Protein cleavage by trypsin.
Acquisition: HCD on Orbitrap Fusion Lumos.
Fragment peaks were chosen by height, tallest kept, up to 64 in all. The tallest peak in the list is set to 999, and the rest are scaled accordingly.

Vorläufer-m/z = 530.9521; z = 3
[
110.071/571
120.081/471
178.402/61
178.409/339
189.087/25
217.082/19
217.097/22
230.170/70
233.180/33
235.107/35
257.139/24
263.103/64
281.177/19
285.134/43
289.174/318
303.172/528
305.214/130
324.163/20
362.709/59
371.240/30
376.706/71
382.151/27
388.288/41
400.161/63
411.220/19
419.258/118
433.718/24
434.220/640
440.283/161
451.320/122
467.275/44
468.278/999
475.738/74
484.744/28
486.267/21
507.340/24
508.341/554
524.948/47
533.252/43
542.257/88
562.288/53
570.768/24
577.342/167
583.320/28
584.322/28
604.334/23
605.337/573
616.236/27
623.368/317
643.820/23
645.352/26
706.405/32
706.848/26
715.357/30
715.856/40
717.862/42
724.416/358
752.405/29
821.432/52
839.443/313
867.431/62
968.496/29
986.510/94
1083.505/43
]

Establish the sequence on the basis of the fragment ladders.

Neutral precursor mass: 1589.834 Da, from m/z 530.9521 at charge 3+.

For the y series, read from the C-terminus and start from water plus a proton (19.018):
y1 451.320: +432.302 = K(+304.21)
y2 508.341: +57.021 = G
y3 623.368: +115.027 = D
y4 724.416: +101.048 = T
y5 839.443: +115.027 = D
y6 986.510: +147.067 = F
Between the last y ion and the whole peptide (MH+): 604.33 = a gap, perhaps H + Y, or N + W, after taking off the terminal +304.21

b ions, from the N-terminus, starting at a proton (1.007):
b1 468.278: +467.271 = Y with the terminal +304.21
b2 605.337: +137.059 = H
b3 752.405: +147.068 = F
b4 867.431: +115.026 = D
b6 1083.505: +216.074 = a gap, perhaps D + T, or E + S
From the last b ion to the whole peptide (MH+, less water): 489.33 = a gap, perhaps G + K(+304.21)

The matched peptide reads [+304.2071]-YHFDTDGK[+304.2071] and has a calculated mass of 1589.834 Da.

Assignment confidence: confident, 99%
Fragment matches: 451.320 -> y1+, 508.341 -> y2+, 623.368 -> y3+, 724.416 -> y4+, 362.709 -> y4++, 839.443 -> y5+, 986.510 -> y6+, 562.288 -> y7++, 468.278 -> b1+, 605.337 -> b2+, 303.172 -> b2++, 752.405 -> b3+, 376.706 -> b3++, 867.431 -> b4+, 434.220 -> b4++, 484.744 -> b5++, 1083.505 -> b6+, 542.257 -> b6++, 570.768 -> b7++, 706.405 -> y4-H2O+, 821.432 -> y5-H2O+, 411.220 -> y5-H2O++, 475.738 -> b5-H2O++, 533.252 -> b6-H2O++, 440.283 -> a1+, 577.342 -> a2+, 524.948 -> precursor-H2O+++, 189.087 -> DT-CO internal, 217.082 -> DT internal, 235.107 -> FD-CO internal, 257.139 -> HF-CO internal, 263.103 -> FD internal, 285.134 -> HF internal, 400.161 -> HFD internal, 110.071 -> immonium H, 120.081 -> immonium F, 305.214 -> cleaved tag